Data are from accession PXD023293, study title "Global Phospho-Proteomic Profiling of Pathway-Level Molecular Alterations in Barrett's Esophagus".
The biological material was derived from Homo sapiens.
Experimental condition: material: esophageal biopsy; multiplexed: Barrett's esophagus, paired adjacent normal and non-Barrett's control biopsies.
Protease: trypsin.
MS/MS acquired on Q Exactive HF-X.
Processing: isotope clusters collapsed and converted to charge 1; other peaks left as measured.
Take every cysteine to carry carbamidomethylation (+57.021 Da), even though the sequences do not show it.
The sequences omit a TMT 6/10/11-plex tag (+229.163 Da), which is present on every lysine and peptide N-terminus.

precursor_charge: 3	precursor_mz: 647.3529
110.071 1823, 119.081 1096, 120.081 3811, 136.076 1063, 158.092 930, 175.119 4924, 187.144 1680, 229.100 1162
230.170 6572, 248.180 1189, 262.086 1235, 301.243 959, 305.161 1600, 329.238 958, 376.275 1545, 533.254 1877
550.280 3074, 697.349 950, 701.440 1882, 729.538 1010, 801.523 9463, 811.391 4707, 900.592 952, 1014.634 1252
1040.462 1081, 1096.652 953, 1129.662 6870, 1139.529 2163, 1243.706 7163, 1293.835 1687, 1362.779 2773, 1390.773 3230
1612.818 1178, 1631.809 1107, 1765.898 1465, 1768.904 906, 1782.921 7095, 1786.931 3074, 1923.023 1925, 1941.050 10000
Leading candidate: VKDVNDNFPMFR 99%
Modifications: only the fixed ones | Error: -1.2 ppm | Share of listed intensity explained: 61% | Cleavages seen: 8 of 11 | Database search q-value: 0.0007 | Protein match: Desmoglein-3 (DSG3, P32926) | Order not fixed by the main ion series: K2-D3, P9-F11
Fragment assignments:
175.119 → y1
550.280 → y4
697.349 → y5
811.391 → y6
1040.462 → y8
1139.529 → y9
329.238 → b1
801.523 → b3
900.592 → b4
1014.634 → b5
1129.662 → b6
1243.706 → b7
1390.773 → b8
158.092 → y1-NH3
305.161 → y2-NH3
533.254 → y4-NH3
301.243 → a1
1362.779 → a8
229.100 → PM internal
120.081 → immonium F
230.170 → tag ion